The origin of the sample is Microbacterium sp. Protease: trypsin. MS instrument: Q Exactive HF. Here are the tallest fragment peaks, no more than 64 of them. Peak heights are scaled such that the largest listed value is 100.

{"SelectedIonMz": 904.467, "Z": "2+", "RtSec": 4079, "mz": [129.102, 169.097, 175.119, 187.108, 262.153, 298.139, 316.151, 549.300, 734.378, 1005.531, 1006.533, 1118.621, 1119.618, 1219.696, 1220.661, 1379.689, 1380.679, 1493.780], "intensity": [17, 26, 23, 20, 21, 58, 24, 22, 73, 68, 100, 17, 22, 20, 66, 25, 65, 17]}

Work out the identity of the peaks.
{"734.38": "y7", "1005.53": "y10", "298.14": "b3-H2O", "169.10": "b2-H2O", "1379.69": "y13", "316.15": "b3", "175.12": "y1", "549.30": "y5", "1119.62": "y11+i", "262.15": "y2", "187.11": "b2", "1118.62": "y11"}

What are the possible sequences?
VSELC(cam)TLTGLGQSTVSR
ID confidence: very strong, 99%

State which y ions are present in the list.
y1, y2, y5, y7, y10, y11 and y13.

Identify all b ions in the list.
b2 and b3.